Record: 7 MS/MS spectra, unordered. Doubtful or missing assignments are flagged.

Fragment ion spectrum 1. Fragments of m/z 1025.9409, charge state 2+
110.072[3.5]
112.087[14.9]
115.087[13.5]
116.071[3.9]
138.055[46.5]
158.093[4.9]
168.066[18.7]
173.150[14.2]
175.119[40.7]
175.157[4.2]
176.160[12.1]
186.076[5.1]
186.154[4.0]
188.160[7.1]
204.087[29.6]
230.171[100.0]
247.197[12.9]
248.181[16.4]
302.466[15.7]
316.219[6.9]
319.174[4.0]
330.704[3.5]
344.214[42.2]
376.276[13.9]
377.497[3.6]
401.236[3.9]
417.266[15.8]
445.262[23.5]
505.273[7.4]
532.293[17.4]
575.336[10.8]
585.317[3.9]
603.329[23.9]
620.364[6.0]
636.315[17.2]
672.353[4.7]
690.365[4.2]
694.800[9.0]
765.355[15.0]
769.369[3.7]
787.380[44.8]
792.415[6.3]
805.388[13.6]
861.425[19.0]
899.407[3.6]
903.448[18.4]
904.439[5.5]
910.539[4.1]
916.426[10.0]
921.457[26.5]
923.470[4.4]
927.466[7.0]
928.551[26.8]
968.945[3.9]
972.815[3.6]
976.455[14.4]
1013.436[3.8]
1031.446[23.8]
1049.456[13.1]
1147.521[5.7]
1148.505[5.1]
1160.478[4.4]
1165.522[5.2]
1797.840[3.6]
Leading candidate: no reliable match

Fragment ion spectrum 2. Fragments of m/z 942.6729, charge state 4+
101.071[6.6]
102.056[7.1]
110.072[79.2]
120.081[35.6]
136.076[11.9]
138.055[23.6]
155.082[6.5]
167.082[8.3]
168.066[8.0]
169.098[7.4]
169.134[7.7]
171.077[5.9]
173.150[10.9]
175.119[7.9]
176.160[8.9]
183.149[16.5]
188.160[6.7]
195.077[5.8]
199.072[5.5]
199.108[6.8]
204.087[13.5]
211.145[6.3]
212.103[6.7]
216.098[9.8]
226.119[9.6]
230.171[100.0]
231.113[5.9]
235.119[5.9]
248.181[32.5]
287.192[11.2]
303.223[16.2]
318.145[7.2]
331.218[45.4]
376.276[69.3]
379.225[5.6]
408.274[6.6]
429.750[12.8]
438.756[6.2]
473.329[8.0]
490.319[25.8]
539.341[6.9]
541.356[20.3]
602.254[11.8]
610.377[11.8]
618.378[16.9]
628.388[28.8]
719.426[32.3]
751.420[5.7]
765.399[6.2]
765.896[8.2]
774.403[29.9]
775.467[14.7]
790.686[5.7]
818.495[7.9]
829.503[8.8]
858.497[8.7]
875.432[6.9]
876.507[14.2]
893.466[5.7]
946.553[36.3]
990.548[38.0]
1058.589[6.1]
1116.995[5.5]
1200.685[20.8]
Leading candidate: not identified

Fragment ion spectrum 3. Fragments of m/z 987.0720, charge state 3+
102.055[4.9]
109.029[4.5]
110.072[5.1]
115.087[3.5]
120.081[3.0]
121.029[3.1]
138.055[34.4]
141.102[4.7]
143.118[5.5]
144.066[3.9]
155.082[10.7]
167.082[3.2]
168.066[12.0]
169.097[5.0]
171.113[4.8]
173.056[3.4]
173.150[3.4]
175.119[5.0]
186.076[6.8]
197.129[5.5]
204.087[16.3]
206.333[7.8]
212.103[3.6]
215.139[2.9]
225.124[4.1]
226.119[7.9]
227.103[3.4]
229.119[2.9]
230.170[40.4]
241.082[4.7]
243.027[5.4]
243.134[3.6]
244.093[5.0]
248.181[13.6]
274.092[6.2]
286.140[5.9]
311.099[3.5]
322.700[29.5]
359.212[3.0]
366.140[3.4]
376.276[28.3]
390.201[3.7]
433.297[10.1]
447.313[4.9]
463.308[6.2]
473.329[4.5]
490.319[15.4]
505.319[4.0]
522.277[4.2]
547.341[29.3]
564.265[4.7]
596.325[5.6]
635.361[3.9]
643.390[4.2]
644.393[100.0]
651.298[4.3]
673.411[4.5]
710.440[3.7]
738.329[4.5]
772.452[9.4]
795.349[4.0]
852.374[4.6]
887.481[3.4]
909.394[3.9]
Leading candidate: (tmt)-C(cam)SSSSGGGS(ph)S(ph)GDEDGLELDGAPGGGK(tmt) with an M+1 precursor - firm, 99%
Peak assignments: 376.28 = y1; 433.30 = y2; 490.32 = y3; 547.34 = y4; 644.39 = y5; 322.70 = y5^2; 772.45 = y7; 887.48 = y8; 390.20 = b1; 564.27 = b3; 651.30 = b4; 738.33 = b5; 795.35 = b6; 852.37 = b7; 909.39 = b8; 141.10 = AP-CO internal; 143.12 = GL-CO internal; 155.08 = PG internal; 169.10 = AP internal; 171.11 = GL internal; 173.06 = GD internal; 212.10 = PGG internal; 215.14 = LE-CO internal; 225.12 = LE-H2O internal; 226.12 = GAP internal; 229.12 = LD internal; 243.13 = LE internal; 244.09 = DGA internal; 286.14 = DGL internal; 102.06 = immonium E; 230.17 = intact tag

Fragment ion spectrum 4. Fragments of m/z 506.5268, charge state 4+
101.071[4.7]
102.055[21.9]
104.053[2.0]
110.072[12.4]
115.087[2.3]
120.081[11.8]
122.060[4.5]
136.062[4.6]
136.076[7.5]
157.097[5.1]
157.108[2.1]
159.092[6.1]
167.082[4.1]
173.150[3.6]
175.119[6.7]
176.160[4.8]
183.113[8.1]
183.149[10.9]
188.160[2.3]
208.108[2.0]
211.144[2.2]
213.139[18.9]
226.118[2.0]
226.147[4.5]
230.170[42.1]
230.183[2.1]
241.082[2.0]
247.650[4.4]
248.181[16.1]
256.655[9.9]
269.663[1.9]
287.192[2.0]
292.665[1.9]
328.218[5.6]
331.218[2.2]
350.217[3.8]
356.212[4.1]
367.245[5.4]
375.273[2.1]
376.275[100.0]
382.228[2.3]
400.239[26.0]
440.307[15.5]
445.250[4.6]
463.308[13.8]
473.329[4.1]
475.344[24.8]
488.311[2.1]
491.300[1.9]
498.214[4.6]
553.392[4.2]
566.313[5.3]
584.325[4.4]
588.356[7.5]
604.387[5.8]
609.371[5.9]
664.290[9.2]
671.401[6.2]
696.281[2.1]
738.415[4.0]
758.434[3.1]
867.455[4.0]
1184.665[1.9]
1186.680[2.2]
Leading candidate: (tmt)-TS(ph)PSPIRIEEEVK(tmt) - good, 95%
Peak assignments: 376.28 = y1; 475.34 = y2; 604.39 = y3; 671.40 = y9^2; 382.23 = y11^4; 331.22 = b1; 498.21 = b2; 400.24 = b2-H3PO4; 584.33 = b4-H3PO4; 664.29 = b4-H2O; 367.25 = PIR internal; 609.37 = PIRIE internal; 738.42 = PIRIEE internal; 102.06 = immonium E; 230.17 = intact tag

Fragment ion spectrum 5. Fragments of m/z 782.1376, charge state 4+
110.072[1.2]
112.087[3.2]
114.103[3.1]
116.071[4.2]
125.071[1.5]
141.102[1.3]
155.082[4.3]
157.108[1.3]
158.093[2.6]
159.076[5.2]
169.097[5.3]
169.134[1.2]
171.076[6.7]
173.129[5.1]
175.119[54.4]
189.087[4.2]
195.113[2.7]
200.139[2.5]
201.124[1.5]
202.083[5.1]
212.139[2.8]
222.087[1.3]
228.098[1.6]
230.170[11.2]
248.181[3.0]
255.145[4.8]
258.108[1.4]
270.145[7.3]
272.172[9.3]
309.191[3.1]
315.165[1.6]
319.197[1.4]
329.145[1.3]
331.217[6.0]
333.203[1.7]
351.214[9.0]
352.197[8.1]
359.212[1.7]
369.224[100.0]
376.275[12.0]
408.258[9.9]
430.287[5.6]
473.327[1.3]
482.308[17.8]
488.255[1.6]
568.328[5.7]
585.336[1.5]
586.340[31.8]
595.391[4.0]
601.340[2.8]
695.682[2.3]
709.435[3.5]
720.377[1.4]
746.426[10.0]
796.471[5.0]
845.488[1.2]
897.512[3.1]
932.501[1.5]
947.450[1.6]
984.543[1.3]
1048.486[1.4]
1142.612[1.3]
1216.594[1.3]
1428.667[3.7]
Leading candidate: unidentified

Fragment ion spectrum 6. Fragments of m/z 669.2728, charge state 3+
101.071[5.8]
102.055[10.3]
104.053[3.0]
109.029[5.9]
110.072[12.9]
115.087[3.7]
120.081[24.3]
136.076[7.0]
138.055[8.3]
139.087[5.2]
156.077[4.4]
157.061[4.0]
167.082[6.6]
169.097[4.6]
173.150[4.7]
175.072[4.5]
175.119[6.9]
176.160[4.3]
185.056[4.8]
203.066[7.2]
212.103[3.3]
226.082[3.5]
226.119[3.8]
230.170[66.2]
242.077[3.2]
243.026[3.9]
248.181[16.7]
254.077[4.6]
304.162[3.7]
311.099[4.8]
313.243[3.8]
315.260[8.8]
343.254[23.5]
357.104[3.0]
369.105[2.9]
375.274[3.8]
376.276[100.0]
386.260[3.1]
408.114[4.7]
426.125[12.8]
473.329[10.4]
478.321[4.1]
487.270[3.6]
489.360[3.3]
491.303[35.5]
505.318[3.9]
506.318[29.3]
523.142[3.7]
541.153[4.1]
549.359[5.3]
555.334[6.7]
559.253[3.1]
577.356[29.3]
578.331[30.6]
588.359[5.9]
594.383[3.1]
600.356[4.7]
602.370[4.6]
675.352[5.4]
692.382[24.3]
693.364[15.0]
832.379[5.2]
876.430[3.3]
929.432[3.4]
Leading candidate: (tmt)-LYADS(ph)DS(ph)GDDSDK(tmt) - firm, 99%
Peak assignments: 376.28 = y1; 491.30 = y2; 578.33 = y3; 693.36 = y4; 343.25 = b1; 506.32 = b2; 577.36 = b3; 692.38 = b4; 675.35 = y4-H2O; 876.43 = b6-H3PO4; 315.26 = a1; 478.32 = a2; 549.36 = a3; 175.07 = DS-CO internal; 185.06 = DS-H2O internal; 203.07 = DS internal; 136.08 = immonium Y; 230.17 = intact tag

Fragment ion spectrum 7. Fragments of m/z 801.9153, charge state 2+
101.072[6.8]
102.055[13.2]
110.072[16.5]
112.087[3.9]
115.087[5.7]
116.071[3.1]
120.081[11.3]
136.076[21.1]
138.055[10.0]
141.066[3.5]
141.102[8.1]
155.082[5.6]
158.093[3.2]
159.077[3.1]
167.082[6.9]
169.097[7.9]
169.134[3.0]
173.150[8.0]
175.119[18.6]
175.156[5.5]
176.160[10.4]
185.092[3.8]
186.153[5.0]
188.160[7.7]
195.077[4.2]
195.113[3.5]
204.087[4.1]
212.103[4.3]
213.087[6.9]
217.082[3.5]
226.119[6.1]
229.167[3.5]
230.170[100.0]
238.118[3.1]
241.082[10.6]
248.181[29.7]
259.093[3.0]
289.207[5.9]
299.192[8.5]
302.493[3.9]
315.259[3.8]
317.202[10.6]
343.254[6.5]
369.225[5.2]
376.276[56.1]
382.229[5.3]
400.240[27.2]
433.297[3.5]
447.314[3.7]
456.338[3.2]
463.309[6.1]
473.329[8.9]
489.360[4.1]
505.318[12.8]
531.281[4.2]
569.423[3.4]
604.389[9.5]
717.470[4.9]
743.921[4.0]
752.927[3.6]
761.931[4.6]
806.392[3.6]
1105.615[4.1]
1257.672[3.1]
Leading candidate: (tmt)-ST(ph)MEQLVEK(tmt) - fair, 75%; alternatively (tmt)-S(ph)TMEQLVEK(tmt) - speculative, 20%
The site of the modification is ambiguous.
Peak assignments under the best match: 376.28 = y1; 505.32 = y2; 604.39 = y3; 717.47 = y4; 1105.62 = y7; 317.20 = b1; 400.24 = b2-H3PO4; 531.28 = b3-H3PO4; 289.21 = a1; 752.93 = precursor-H3PO4^2; 101.07 = immonium Q; 102.06 = immonium E; 230.17 = intact tag

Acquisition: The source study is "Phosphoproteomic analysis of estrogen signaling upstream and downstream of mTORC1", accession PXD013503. Taxonomy: Homo sapiens. Mass spectrometer: Q Exactive.